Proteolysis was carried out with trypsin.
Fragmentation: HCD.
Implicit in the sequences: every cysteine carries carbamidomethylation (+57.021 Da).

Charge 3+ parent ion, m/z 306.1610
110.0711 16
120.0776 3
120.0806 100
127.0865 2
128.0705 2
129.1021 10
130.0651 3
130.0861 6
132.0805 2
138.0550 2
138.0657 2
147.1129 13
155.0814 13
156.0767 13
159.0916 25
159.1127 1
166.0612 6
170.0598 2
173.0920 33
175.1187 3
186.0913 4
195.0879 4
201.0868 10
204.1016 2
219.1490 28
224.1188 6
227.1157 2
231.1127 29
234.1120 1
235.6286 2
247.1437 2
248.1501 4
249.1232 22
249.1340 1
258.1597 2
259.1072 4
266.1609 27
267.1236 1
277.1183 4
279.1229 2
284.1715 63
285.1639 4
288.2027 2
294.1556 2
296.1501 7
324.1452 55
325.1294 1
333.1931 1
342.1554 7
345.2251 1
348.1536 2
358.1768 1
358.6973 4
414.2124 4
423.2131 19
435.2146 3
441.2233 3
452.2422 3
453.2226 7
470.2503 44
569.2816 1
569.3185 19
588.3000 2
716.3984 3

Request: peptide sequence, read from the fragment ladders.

A precursor at m/z 306.1610 with charge 3+ means a neutral mass of 915.461 Da.

y series from the C-terminal end, starting value H2O + H+ (19.018):
y1 147.1129: +128.0951 = K
y2 284.1715: +137.0586 = H
y3 470.2503: +186.0788 = W
y4 569.3185: +99.0682 = V
Last y ion to MH+: 347.15 = an unassigned stretch

b ladder from the N-terminus, baseline proton = 1.007:
b2 201.0868: +200.0795 = tentatively A + E, order unknown
b3 348.1536: +147.0668 = F

Reading, N- to C-terminus: {200.0795}FVWHK (unresolved stretches are given as masses).

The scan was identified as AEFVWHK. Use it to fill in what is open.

AE accounts for the 200.0795 gap (calc. 200.080).
The whole peptide comes to 915.460 Da, against 915.461 measured.

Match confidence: 99%
Peaks accounted for:
y1 147.11
y2 284.17
y3 470.25
y3++ 235.63
y4 569.32
y4++ 285.16
y5++ 358.70
b2 201.09
b3 348.15
y1-H2O 129.10
y1-NH3 130.09
y2-H2O 266.16
y3-H2O 452.24
y3-NH3 453.22
y3-NH3++ 227.12
y6-H2O++ 414.21
a2 173.09
int. FV-CO 219.15
int. FV 247.14
int. EF-CO 249.12
int. EF-H2O 259.11
int. EF 277.12
int. WH-CO 296.15
int. WH 324.15
int. VWH 423.21
immonium H 110.07
immonium F 120.08
immonium W 159.09